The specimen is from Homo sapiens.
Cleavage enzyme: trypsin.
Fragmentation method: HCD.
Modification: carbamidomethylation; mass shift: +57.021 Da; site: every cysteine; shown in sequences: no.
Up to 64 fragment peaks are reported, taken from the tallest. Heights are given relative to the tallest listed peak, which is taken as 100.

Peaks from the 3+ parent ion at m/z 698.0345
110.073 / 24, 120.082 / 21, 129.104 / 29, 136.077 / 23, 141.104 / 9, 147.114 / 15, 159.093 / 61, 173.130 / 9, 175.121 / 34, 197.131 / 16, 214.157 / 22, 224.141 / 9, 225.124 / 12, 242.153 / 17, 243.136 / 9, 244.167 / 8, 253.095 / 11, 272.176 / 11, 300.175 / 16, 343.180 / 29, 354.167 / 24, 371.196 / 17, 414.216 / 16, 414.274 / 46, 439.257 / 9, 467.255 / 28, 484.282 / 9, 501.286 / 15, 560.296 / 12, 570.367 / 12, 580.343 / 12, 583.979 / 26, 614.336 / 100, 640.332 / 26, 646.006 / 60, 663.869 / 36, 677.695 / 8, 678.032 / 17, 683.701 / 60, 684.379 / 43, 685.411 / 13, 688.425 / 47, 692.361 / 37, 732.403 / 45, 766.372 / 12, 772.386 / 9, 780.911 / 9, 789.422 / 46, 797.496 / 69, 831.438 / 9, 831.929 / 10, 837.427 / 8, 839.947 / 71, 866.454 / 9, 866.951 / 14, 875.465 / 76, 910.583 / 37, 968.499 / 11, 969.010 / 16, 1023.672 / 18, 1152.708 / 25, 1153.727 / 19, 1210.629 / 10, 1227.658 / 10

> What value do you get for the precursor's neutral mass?
Mass (neutral) 2091.082 Da, computed as (m/z − 1.00728) × 3.

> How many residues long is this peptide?
Peptide length = 17 residues.

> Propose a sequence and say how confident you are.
{"(carb)-LWATNHVPEMVRPTLER": "99%"}

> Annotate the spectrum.
110.073 imm(H), 129.104 a(1), 159.093 imm(W), 175.121 y(1), 197.131 VP internal, 225.124 LE-H2O internal, 243.136 LE internal, 343.180 b(2), 414.216 b(3), 501.286 y(8)^2+, 560.296 y(14)^3+, 583.979 y(15)^3+, 614.336 y(10)^2+, 646.006 y(16)^3+, 663.869 y(11)^2+, 692.361 precursor-NH3^3+, 732.403 y(12)^2+, 766.372 b(6), 780.911 y(13)-NH3^2+, 789.422 y(13)^2+, 831.438 y(14)-NH3^2+, 839.947 y(14)^2+, 866.454 y(15)-H2O^2+, 866.951 y(15)-NH3^2+, 875.465 y(15)^2+, 968.499 y(16)^2+, 1210.629 y(10)-NH3, 1227.658 y(10)